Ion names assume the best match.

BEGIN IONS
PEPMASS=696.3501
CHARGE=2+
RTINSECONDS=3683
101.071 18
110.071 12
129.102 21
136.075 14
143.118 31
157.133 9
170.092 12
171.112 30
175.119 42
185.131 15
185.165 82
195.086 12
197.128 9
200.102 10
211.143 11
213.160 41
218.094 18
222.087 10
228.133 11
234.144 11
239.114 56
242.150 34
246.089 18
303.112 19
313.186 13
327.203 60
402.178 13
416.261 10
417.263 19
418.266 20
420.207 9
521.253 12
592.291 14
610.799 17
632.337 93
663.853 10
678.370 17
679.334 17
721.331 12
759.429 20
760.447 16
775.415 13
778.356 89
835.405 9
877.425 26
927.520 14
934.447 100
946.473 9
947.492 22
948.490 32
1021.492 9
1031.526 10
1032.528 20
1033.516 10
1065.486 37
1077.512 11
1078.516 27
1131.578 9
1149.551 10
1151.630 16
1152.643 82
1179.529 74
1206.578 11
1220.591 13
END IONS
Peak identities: 234.14 y2, 420.21 y4, 521.25 y5, 592.29 y6, 721.33 y7, 778.36 y8, 877.43 y9, 934.45 y10, 1065.49 y11, 1179.53 y12, 213.16 b2, 327.20 b3, 129.10 y1-H2O, 185.17 a2, 303.11 internal NMG, 402.18 internal NMGV
Call: VINMGVGEATADSK (prob. 0.99)
Modifications: none
Chemical formula: C57H98N16O22S
Monoisotopic mass: 1390.6762 Da
Observed mass: 1390.686 Da

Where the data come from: The sample was digested using trypsin. These are HCD spectra acquired on Orbitrap Exploris 480.